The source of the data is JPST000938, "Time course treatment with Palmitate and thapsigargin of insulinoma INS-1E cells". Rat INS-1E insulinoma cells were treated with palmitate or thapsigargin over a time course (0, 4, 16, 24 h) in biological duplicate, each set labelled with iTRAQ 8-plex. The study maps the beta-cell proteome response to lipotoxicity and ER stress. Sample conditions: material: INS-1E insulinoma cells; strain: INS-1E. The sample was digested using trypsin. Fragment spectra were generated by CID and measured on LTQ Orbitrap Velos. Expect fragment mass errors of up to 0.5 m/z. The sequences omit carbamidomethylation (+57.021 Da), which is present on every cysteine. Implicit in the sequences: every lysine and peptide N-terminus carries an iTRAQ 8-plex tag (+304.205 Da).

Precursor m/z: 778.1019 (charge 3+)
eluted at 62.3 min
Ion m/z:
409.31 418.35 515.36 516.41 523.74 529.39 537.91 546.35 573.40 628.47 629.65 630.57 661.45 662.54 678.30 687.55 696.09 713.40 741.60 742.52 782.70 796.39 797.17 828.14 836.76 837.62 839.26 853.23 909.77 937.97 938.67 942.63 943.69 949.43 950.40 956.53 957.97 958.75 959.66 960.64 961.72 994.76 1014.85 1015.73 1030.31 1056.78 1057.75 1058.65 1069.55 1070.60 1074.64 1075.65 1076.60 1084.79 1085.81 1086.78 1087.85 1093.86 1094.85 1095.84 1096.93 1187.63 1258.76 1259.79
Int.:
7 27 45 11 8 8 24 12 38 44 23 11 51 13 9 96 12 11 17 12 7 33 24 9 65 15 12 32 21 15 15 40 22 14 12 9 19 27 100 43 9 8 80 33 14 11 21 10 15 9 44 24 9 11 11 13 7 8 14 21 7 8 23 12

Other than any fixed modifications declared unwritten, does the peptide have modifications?
Yes, namely dioxidation on W10.

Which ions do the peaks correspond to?
409.31: b4^2, 418.35: b1, 515.36: y5, 516.41: y5 M+1, 537.91: y9^2 or b6^2, 546.35: b2, 573.40: b7^2, 628.47: y6, 629.65: y6 M+1, 661.45: b3, 662.54: b3 M+1, 687.55: b9^2, 741.60: y7, 796.39: b10^2, 836.76: y14^2, 853.23: b11^2, 909.77: b12^2, 937.97: b13^2, 957.97: y16^2, 959.66: y8, 960.64: y8 M+1, 994.76: b14^2, 1030.31: b15^2, 1074.64: y9 or b6, 1187.63: y10, 1258.76: y11 or b8

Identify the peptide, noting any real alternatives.
IQDRQEAIDW[Dioxidation]LLGLAVR (prob. 90%)